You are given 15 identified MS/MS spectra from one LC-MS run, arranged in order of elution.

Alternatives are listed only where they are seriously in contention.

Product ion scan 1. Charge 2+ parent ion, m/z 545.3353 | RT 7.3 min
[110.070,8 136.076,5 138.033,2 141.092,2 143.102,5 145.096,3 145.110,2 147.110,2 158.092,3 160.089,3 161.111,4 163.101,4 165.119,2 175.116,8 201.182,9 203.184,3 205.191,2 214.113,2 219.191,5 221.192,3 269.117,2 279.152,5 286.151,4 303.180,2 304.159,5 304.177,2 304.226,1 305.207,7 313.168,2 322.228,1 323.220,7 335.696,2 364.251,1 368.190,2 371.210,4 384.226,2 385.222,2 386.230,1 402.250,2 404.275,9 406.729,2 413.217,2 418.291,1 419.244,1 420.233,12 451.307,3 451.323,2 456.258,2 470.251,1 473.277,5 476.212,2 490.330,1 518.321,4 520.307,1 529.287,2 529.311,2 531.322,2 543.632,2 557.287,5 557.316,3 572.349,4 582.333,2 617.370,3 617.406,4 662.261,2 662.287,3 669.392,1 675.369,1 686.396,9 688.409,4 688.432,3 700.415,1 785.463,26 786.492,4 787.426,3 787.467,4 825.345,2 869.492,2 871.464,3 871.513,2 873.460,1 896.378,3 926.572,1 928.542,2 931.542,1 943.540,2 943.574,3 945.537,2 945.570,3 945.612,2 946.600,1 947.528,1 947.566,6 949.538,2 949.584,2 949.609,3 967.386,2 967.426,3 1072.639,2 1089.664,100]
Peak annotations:
- y1, 175.116
- y2, 303.180
- y3, 402.250
- y4, 473.277
- y5, 572.349
- y6, 686.396
- b1, 404.275
- b2, 518.321
- b4, 688.432
- y1-NH3, 158.092
- y2-NH3, 286.151
- y3-NH3, 385.222
- y4-NH3, 456.258
- a2, 490.330
- precursor, 1089.664
Ranked matches:
1. [iTRAQ8plex]-VNVAVQR: 0.90
Mods: an iTRAQ 8-plex tag on the N-terminus
Share of listed intensity explained: 37%
Residues whose order the peaks leave open: none

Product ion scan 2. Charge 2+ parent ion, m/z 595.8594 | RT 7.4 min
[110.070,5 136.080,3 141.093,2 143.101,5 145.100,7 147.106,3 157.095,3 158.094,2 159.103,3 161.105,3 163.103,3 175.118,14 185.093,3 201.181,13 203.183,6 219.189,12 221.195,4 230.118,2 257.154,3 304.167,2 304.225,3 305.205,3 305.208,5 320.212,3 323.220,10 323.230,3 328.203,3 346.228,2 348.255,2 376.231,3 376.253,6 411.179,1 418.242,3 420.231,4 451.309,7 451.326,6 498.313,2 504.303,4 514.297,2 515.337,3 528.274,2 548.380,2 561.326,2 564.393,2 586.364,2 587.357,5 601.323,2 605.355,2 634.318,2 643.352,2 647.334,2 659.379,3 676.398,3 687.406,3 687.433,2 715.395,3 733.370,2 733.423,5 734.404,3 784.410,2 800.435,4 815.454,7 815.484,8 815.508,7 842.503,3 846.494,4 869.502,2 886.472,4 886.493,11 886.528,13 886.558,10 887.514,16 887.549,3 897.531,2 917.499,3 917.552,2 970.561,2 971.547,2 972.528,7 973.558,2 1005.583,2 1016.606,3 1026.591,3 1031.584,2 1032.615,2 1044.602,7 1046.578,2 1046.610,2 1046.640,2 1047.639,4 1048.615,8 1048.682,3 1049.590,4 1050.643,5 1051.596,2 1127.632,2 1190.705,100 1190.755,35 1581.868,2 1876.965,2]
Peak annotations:
- y1, 175.118
- y5, 515.337
- y6, 586.364
- y7, 687.406
- y8, 815.484
- b1, 376.253
- b2, 504.303
- b3, 605.355
- b4, 676.398
- b5, 733.423
- b6, 846.494
- b7, 917.552
- b8, 1016.606
- y1-NH3, 158.094
- y3-NH3, 328.203
- y5-NH3, 498.313
- b4-NH3, 659.379
- b5-H2O, 715.395
- a1, 348.255
- precursor-NH3²⁺, 587.357
Ranked matches:
1. [iTRAQ8plex]-AQTAGIAVR: 0.90
Mods: an iTRAQ 8-plex tag on the N-terminus
Share of listed intensity explained: 15%
Residues whose order the peaks leave open: none

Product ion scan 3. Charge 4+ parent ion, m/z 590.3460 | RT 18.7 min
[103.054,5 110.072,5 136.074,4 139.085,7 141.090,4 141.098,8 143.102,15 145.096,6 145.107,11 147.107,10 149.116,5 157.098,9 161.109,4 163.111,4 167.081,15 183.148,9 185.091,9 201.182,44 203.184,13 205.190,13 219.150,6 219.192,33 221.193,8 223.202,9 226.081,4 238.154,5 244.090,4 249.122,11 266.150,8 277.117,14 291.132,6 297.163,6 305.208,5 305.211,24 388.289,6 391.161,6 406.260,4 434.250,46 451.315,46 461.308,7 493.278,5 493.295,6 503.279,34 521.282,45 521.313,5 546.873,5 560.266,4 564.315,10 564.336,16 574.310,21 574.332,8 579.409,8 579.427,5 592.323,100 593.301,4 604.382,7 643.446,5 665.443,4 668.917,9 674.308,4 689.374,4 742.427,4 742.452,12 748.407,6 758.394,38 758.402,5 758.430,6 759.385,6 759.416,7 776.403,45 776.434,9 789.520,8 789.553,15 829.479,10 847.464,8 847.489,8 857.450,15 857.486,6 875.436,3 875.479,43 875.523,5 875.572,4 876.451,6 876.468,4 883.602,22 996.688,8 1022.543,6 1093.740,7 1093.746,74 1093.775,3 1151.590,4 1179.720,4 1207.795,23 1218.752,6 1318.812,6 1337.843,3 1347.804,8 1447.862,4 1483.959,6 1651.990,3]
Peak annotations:
- y1, 451.315
- y2, 883.602
- y3, 996.688
- y4, 1093.746
- y5, 1207.795
- y6²⁺, 668.917
- y7²⁺, 742.452
- b1, 434.250
- b2, 521.282
- b3, 592.323
- b4, 689.374
- b5, 776.403
- b6, 875.479
- b7, 1022.543
- b8, 1151.590
- y6-H2O, 1318.812
- y9-H2O, 1651.990
- y10-NH3²⁺, 875.523
- b2-H2O, 503.279
- b3-H2O, 574.310
- b5-H2O, 758.402
- b6-H2O, 857.450
- a1, 406.260
- a2, 493.295
- a3, 564.336
- a5, 748.407
- internal-PS-CO, 157.098
- internal-PS-H2O, 167.081
- internal-PS, 185.091
- internal-EN-H2O, 226.081
- internal-EN, 244.090
- internal-FE-CO, 249.122
- internal-FE, 277.117
- internal-FEN, 391.161
- internal-PSVFE, 560.266
- internal-PSVFEN, 674.308
- tag ion, 305.211
Ranked matches:
1. [iTRAQ8plex]-ESAPSVFENPIK[iTRAQ8plex]K[iTRAQ8plex]: 0.99
Mods: an iTRAQ 8-plex tag on the N-terminus, an iTRAQ 8-plex tag on K12 and an iTRAQ 8-plex tag on K13
Share of listed intensity explained: 58%
Residues whose order the peaks leave open: none

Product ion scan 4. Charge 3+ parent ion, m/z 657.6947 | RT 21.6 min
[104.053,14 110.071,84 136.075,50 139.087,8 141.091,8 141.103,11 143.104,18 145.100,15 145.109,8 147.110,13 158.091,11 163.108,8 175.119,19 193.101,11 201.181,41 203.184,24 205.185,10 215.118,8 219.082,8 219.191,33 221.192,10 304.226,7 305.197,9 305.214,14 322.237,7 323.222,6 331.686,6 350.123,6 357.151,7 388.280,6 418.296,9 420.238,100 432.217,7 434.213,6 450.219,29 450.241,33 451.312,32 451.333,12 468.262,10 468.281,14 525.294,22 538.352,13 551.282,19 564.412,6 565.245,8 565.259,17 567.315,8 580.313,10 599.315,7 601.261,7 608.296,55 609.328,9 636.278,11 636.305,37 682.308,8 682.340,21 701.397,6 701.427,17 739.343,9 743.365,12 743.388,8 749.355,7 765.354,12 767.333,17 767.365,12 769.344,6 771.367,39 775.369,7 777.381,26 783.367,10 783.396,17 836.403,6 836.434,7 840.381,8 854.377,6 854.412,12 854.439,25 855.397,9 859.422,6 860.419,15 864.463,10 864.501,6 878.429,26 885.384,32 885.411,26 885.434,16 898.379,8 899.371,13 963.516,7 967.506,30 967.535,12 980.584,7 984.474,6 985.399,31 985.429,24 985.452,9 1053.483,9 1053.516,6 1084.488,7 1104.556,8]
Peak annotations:
- y1, 451.312
- y2, 564.412
- y6, 980.584
- b1, 468.281
- b2, 525.294
- b3²⁺, 331.686
- b4, 777.381
- b5, 878.429
- b5-H2O, 860.419
- immonium M, 104.053
- immonium H, 110.071
- immonium Y, 136.075
- tag ion, 305.214
Ranked matches:
1. [iTRAQ8plex]-YGHDTIIDGMIK[iTRAQ8plex]: 0.99
Mods: an iTRAQ 8-plex tag on the N-terminus and an iTRAQ 8-plex tag on K12
Share of listed intensity explained: 20%
Residues whose order the peaks leave open: I7-M10
Further peaks fit a co-eluting peptide: [iTRAQ8plex]-DMGYNVSMMADSTSR, charge 3, m/z 656.96; its peaks: y1 175.119, b2 551.282, y5 565.259, y7 767.333, b4 771.367, b5 885.411, y8 898.379, b6 984.474

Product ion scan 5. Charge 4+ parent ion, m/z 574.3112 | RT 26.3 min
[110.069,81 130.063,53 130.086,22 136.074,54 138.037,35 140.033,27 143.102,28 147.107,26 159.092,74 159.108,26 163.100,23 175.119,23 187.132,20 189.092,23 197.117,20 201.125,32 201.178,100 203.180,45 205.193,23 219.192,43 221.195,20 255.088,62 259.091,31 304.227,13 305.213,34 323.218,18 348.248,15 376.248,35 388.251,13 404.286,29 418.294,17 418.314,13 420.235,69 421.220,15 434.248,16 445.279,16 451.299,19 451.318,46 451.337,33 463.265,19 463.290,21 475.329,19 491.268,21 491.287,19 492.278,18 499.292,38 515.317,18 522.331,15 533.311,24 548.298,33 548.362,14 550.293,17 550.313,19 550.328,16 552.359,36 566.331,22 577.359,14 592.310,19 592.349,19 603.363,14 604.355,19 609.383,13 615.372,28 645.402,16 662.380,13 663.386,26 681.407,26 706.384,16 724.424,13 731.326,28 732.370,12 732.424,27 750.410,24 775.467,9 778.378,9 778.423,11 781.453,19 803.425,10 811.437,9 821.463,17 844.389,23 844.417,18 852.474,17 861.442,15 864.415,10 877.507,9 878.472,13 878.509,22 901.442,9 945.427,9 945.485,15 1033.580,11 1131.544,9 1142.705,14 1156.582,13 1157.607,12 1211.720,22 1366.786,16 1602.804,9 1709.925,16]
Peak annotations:
- y1, 451.318
- y2, 552.359
- y3, 681.407
- b1, 376.248
- b2, 463.290
- b3, 550.313
- b4, 663.386
- b6, 821.463
- b7, 878.472
- b9, 1156.582
- b2-H2O, 445.279
- b5-H2O, 732.424
- immonium Y, 136.074
- tag ion, 305.213
Ranked matches:
1. [iTRAQ8plex]-ASSLSAGYDLSSAVETK[iTRAQ8plex]: 0.90
Mods: an iTRAQ 8-plex tag on the N-terminus and an iTRAQ 8-plex tag on K17
Share of listed intensity explained: 16%
Residues whose order the peaks leave open: S5-A6, Y8-D9, L10-V14

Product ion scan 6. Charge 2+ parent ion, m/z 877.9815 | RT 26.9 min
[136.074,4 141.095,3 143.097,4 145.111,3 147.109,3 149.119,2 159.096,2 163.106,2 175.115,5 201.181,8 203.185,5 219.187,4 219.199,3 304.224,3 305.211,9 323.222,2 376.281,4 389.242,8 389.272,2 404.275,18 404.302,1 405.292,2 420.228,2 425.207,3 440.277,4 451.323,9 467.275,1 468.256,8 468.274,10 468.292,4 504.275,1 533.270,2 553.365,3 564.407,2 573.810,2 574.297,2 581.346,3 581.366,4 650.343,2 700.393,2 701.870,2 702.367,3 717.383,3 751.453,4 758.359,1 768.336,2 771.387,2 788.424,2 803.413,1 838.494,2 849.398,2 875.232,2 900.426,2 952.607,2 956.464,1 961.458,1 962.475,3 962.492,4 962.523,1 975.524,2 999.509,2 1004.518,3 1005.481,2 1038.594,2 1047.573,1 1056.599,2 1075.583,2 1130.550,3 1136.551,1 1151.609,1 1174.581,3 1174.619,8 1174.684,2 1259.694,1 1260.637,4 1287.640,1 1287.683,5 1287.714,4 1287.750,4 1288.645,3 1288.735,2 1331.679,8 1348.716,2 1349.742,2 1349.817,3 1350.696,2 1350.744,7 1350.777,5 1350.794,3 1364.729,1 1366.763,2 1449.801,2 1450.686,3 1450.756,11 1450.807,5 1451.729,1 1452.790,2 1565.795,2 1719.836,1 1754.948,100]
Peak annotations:
- y4, 504.275
- y6, 717.383
- y7, 788.424
- y9, 1004.518
- y11, 1174.619
- y12, 1287.683
- b1, 468.274
- b2, 581.366
- b4, 751.453
- b5, 838.494
- b7, 1038.594
- y7-NH3, 771.387
- y8-NH3, 900.426
- b10-H2O, 1348.716
- b11-NH3, 1450.756
- a1, 440.277
- a2, 553.365
- precursor, 1754.948
- immonium Y, 136.074
- tag ion, 305.211
Ranked matches:
1. [iTRAQ8plex]-YIGLSEANVDTIR: 0.99
Mods: an iTRAQ 8-plex tag on the N-terminus
Share of listed intensity explained: 43%
Residues whose order the peaks leave open: G3-L4, N8-V9, D10-R13

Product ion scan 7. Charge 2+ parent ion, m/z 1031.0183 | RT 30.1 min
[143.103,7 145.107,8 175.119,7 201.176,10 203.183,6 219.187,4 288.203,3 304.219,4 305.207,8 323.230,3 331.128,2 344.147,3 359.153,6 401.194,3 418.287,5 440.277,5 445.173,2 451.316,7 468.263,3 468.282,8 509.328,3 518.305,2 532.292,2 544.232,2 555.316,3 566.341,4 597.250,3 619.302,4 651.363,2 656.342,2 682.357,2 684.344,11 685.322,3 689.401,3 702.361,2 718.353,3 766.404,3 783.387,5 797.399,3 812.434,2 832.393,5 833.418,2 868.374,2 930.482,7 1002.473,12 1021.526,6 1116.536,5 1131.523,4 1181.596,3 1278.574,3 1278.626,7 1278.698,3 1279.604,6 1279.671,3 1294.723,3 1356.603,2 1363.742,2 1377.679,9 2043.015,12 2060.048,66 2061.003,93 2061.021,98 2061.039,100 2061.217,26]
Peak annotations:
- y1, 175.119
- y6, 718.353
- y7, 832.393
- y10, 1131.523
- y11, 1278.626
- y12, 1377.679
- b1, 468.282
- b2, 555.316
- b3, 684.344
- b5, 930.482
- b7, 1116.536
- a1, 440.277
- precursor, 2061.021
Ranked matches:
1. [iTRAQ8plex]-YSEVFEGINVNSNER: 0.90
Mods: an iTRAQ 8-plex tag on the N-terminus
Share of listed intensity explained: 26%
Residues whose order the peaks leave open: E6-G7, V10-E14

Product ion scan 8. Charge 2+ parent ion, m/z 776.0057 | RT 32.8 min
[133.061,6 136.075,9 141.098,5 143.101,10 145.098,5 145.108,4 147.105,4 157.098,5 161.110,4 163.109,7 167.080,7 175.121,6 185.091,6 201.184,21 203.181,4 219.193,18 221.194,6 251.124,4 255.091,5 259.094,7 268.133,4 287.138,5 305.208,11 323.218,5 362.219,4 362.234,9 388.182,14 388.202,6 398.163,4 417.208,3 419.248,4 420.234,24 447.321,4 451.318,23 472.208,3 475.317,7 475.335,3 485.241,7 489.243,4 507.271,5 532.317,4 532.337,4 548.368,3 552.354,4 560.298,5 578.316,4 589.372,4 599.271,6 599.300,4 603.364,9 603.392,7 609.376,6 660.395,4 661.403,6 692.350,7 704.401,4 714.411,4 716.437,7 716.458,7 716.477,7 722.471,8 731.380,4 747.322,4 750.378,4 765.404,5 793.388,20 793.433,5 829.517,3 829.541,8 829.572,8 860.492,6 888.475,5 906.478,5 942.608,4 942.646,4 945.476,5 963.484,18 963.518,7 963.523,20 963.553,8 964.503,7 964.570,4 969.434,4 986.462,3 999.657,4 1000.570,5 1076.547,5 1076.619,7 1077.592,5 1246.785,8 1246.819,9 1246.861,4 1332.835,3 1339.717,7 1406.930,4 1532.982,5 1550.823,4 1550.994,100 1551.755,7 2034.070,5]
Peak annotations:
- y1, 451.318
- y3, 609.376
- y4, 722.471
- b1, 362.234
- b2, 475.317
- b4, 716.458
- b5, 829.541
- b7, 999.657
- a2, 447.321
Ranked matches:
1. [iTRAQ8plex]-GLQLILGTK[iTRAQ8plex]: 0.90
Mods: an iTRAQ 8-plex tag on the N-terminus and an iTRAQ 8-plex tag on K9
Share of listed intensity explained: 10%
Residues whose order the peaks leave open: Q3-L4

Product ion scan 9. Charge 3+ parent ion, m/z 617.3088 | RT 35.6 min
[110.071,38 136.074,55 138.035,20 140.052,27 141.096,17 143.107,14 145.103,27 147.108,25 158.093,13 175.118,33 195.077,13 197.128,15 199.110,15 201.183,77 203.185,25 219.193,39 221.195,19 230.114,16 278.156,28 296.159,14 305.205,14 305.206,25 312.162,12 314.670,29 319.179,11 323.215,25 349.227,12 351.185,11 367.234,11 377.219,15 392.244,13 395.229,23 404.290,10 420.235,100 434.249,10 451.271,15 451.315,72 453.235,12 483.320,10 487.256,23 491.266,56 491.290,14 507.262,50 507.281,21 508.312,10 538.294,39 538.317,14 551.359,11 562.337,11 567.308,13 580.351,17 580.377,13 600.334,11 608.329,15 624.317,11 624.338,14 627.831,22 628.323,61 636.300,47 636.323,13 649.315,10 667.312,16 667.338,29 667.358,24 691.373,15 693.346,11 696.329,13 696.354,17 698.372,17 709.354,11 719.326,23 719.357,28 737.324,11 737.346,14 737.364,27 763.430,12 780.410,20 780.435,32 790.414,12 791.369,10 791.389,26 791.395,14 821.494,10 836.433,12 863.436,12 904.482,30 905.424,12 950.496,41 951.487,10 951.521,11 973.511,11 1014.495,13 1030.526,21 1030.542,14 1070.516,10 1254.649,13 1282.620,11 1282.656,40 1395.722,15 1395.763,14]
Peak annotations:
- y1, 175.118
- y3, 451.271
- y4, 538.294
- y5, 667.338
- y6, 780.435
- y8, 1014.495
- b1, 392.244
- b2, 507.262
- b3, 636.323
- b4, 737.364
- b5, 836.433
- b7, 1070.516
- y1-NH3, 158.093
- y8-CH4SO, 950.496
- b4-H2O, 719.357
- a3, 608.329
- immonium Y, 136.074
Ranked matches:
1. [iTRAQ8plex]-SDETVSM[Oxidation]IESYLR: 0.99
Mods: an iTRAQ 8-plex tag on the N-terminus and oxidation on M7
Share of listed intensity explained: 20%
Residues whose order the peaks leave open: S6-M7, Y11-L12

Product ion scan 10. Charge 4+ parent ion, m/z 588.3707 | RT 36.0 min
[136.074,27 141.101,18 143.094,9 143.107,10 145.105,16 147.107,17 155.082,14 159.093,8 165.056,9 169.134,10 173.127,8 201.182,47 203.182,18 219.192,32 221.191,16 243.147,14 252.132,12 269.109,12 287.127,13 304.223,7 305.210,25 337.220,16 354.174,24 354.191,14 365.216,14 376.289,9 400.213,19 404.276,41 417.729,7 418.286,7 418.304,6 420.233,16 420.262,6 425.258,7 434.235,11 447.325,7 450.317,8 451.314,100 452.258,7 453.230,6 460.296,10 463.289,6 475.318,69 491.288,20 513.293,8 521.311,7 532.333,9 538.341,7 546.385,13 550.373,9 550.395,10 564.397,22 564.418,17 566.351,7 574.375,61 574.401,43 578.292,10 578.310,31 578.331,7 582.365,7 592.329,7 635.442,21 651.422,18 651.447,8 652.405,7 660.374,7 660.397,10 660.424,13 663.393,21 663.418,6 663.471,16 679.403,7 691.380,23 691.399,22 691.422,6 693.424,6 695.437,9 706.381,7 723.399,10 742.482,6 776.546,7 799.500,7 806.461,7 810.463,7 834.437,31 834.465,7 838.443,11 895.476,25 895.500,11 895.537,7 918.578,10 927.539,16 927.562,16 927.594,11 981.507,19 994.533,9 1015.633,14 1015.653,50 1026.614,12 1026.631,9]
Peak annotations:
- y1, 451.314
- y2, 564.397
- y3, 651.422
- y6, 918.578
- y7, 1015.653
- b1, 404.276
- b2, 475.318
- b3, 574.375
- b5, 742.482
- b6, 799.500
- b7, 927.562
- b8, 1026.631
- a1, 376.289
- a2, 447.325
- a3, 546.385
- internal-PPG, 252.132
- internal-PAGQ, 354.174
- internal-PPGI, 365.216
- tag ion, 305.210
Ranked matches:
1. [iTRAQ8plex]-VAVPAGQVLPVPPGISLK[iTRAQ8plex]: 0.99
Mods: an iTRAQ 8-plex tag on the N-terminus and an iTRAQ 8-plex tag on K18
Share of listed intensity explained: 33%
Residues whose order the peaks leave open: P4-A5, L9-V11, P13-I15

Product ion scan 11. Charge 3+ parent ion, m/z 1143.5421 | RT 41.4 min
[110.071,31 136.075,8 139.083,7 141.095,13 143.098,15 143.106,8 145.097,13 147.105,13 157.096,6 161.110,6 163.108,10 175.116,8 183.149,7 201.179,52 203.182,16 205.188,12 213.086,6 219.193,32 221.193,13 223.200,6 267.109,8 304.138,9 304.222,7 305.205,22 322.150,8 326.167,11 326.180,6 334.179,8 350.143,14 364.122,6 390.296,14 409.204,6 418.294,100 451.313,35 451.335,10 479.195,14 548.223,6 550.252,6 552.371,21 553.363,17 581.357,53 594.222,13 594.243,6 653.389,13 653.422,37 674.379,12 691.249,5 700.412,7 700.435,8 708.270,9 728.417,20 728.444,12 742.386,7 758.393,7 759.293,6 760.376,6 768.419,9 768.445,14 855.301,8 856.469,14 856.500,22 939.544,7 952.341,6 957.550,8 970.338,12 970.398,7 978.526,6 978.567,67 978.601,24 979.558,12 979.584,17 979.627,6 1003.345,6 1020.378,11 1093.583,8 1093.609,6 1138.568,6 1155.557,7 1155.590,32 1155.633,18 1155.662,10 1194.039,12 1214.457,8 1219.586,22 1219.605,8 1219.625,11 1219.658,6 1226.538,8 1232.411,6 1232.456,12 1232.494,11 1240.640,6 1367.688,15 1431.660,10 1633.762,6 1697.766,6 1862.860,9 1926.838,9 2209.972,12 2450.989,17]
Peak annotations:
- y1, 451.313
- y2, 552.371
- y3, 653.422
- y4, 768.445
- y6, 978.567
- y7, 1093.609
- b1, 418.294
- b2, 581.357
- b3, 728.417
- b4, 856.500
- b5, 957.550
- b7, 1219.605
- b9, 1431.660
- b11, 1697.766
- b13, 1926.838
- b7-CH4SO, 1155.590
- b11-CH4SO, 1633.762
- a1, 390.296
- a2, 553.363
- a3, 700.435
- internal-DPL, 326.167
- internal-PDH, 350.143
- immonium H, 110.071
- immonium Y, 136.075
Ranked matches:
1. [iTRAQ8plex]-LYFQTM[Oxidation]DPDHEDNFDFDPLDTTK[iTRAQ8plex]: 0.99
Mods: an iTRAQ 8-plex tag on the N-terminus, oxidation on M6 and an iTRAQ 8-plex tag on K23
Share of listed intensity explained: 41%
Residues whose order the peaks leave open: M6-D7, P8-D9, H10-E11, D12-N13, F14-F16, P18-L19

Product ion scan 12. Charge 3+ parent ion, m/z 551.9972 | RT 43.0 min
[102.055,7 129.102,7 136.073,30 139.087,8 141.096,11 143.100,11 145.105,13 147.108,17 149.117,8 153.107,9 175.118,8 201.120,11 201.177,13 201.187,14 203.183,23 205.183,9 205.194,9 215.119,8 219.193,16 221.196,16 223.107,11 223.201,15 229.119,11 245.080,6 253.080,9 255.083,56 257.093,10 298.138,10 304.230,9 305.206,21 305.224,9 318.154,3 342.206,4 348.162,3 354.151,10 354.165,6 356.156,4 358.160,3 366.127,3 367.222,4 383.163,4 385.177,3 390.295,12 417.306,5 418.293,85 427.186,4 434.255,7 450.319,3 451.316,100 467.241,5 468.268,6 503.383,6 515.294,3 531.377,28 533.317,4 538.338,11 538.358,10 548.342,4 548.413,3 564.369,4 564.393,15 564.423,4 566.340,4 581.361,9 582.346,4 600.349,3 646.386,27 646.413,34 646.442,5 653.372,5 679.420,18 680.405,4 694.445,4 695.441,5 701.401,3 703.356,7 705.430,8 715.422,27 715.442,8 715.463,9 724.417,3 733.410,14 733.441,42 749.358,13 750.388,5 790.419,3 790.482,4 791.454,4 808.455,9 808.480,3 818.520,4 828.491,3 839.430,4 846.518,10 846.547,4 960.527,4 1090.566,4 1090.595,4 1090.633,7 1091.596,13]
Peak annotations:
- y1, 451.316
- y2, 564.393
- y3, 679.420
- y4, 808.480
- b1, 418.293
- b2, 531.377
- b3, 646.413
- b4, 733.441
- b5, 846.518
- b7, 1090.595
- y4-NH3, 791.454
- b4-H2O, 715.422
- a1, 390.295
- a2, 503.383
- a5, 818.520
- internal-IED, 358.160
- immonium E, 102.055
Ranked matches:
1. [iTRAQ8plex]-LLDSIEDLK[iTRAQ8plex]: 0.99
Mods: an iTRAQ 8-plex tag on the N-terminus and an iTRAQ 8-plex tag on K9
Share of listed intensity explained: 36%
Residues whose order the peaks leave open: none

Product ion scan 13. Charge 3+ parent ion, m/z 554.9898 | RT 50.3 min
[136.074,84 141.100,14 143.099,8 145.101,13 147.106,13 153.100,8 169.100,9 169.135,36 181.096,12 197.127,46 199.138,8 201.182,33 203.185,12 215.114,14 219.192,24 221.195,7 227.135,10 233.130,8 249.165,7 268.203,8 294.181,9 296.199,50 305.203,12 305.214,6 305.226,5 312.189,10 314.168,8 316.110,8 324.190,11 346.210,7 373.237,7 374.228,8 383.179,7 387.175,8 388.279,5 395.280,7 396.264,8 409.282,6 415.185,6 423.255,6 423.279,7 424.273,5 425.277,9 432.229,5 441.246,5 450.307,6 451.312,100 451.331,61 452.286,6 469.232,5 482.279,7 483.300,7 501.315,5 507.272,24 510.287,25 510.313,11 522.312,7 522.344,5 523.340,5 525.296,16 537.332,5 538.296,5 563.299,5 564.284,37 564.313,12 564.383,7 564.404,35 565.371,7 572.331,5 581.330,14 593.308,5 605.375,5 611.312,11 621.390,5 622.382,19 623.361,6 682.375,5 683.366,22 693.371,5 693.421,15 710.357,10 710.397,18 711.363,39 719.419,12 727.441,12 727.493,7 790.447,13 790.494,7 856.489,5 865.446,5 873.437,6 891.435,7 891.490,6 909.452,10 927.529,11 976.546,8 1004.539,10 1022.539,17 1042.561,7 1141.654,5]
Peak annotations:
- y1, 451.312
- y2, 564.404
- y4, 856.489
- y5, 927.529
- y6, 1042.561
- y7, 1141.654
- b2, 227.135
- b3, 324.190
- b4, 423.255
- b6, 621.390
- y10-NH3²⁺, 710.397
- a3, 296.199
- internal-VVD, 314.168
- internal-DAE, 316.110
- internal-PVVVD, 510.287
- immonium Y, 136.074
Ranked matches:
1. [Acetyl]-ALPVVVDAEYLK[iTRAQ8plex]: 0.99
Mods: acetylation on the N-terminus and an iTRAQ 8-plex tag on K12
Share of listed intensity explained: 29%
Residues whose order the peaks leave open: A1-L2, E9-Y10

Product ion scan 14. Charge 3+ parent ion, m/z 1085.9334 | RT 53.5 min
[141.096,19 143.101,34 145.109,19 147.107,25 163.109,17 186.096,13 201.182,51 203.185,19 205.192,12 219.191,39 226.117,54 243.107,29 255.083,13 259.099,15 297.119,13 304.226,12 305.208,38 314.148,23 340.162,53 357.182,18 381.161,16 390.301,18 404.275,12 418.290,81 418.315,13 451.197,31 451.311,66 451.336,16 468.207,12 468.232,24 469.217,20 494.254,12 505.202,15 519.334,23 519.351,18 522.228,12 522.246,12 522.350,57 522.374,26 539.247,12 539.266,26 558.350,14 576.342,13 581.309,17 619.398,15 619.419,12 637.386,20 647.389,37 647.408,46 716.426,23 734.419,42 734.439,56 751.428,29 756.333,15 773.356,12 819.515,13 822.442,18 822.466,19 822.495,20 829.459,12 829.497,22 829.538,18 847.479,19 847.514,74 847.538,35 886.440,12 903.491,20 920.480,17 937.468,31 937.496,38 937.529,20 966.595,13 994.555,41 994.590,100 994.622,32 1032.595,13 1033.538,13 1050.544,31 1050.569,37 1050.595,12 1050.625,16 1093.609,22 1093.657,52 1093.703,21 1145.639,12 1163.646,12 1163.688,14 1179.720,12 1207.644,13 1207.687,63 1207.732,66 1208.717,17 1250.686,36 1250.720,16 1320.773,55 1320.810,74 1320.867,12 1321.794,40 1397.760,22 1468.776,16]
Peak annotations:
- y1, 451.311
- y2, 522.350
- y3, 637.386
- y4, 751.428
- y5, 822.466
- y6, 937.496
- y7, 1050.569
- y8, 1163.646
- y9, 1250.686
- y10, 1397.760
- y11, 1468.776
- b1, 418.290
- b2, 519.351
- b4, 647.408
- b5, 734.439
- b6, 847.514
- b7, 994.590
- b8, 1093.657
- b9, 1207.687
- b10, 1320.773
- y6-NH3, 920.480
- y7-NH3, 1033.538
- y8-H2O, 1145.639
- b3-H2O, 558.350
- b5-H2O, 716.426
- b6-H2O, 829.497
- a1, 390.301
- a7, 966.595
- internal-NQA, 314.148
- internal-PQN, 340.162
Ranked matches:
1. [iTRAQ8plex]-ITGASLFVNLPQNQAFSLIDANDAK[iTRAQ8plex]: 0.99
Mods: an iTRAQ 8-plex tag on the N-terminus and an iTRAQ 8-plex tag on K25
Share of listed intensity explained: 41%
Residues whose order the peaks leave open: G3-A4, P11-Q14

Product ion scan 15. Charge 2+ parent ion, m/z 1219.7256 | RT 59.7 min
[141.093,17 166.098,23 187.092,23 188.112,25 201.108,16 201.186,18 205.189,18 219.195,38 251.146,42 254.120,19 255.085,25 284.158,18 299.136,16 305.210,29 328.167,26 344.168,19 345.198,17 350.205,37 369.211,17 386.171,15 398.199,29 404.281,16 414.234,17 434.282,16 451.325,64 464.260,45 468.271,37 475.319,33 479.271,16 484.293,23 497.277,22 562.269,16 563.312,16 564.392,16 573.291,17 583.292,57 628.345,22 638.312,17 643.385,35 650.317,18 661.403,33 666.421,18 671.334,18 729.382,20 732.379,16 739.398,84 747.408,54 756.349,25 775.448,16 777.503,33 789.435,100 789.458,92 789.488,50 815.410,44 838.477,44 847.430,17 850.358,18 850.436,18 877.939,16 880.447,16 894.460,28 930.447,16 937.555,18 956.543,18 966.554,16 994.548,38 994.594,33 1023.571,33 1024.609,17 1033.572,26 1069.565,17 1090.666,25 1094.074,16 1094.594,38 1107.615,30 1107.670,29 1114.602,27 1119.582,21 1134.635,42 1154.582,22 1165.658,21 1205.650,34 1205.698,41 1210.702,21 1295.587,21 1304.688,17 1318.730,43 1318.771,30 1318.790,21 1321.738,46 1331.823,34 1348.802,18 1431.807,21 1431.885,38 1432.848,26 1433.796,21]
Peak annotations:
- y1, 451.325
- y2, 564.392
- y4, 777.503
- y7, 1090.666
- y10, 1331.823
- y10²⁺, 666.421
- b1, 468.271
- b2, 583.292
- b4, 739.398
- b5, 838.477
- b7, 994.548
- b8, 1107.615
- b11, 1348.802
- a7, 966.554
- precursor-H2O²⁺, 1210.702
- tag ion, 305.210
Ranked matches:
1. [iTRAQ8plex]-YDGVVGVLGAIEAINVLK[iTRAQ8plex]: 0.99
Mods: an iTRAQ 8-plex tag on the N-terminus and an iTRAQ 8-plex tag on K18
Share of listed intensity explained: 21%
Residues whose order the peaks leave open: G3-V4, G6-V7, G9-I11, E12-I14, N15-V16

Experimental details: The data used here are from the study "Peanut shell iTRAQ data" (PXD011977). organism=Arachis hypogaea. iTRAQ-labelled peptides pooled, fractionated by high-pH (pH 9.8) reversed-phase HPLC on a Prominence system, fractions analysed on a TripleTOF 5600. Sample conditions: run type: fraction series; material: shell; extract: high-pH reversed-phase peptide fraction; itraq channels: mixed treatment conditions. Protease used: trypsin. Spectra from TripleTOF 5600.